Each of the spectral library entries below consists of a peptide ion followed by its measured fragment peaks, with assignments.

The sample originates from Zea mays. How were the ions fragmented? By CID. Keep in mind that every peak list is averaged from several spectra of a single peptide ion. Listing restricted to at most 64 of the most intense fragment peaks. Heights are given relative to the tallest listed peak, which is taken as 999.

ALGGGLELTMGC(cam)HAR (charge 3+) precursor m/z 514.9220
203.083/75
230.109/65
257.156/186
267.138/92
300.152/121 (internal GLE)
304.169/72
351.162/95
366.155/77 (y6^2+)
366.179/65 (y3-17)
371.080/94
383.208/95 (y3)
386.195/99
395.183/79
405.667/82
414.187/91
415.238/81
417.181/83
439.252/69
440.203/95
447.216/69
459.166/69
462.152/80
465.171/103
466.271/142
477.234/74
497.228/181
499.272/82
503.220/91
503.323/64
529.725/85
536.248/85
537.734/131 (y9^2+)
539.252/70
556.291/99
565.334/78
594.275/74 (y10^2+)
600.258/331 (y5)
602.254/64
610.321/139
622.787/287 (y11^2+)
626.294/81
627.305/69
636.318/85
655.286/68
668.365/93
671.301/106 (y13-17^2+)
675.208/70
679.809/421 (y13^2+)
681.307/121
681.352/76
714.272/75 (y6-17)
715.344/67
731.300/535 (y6)
733.339/134
816.328/110
828.433/84
832.343/999 (y7)
843.391/124
928.439/66
945.436/580 (y8)
946.423/135 (y8 13C)
1057.465/145 (y9-17)
1074.476/288 (y9)
1075.461/150 (y9 13C)
Confidence: very strong, 99%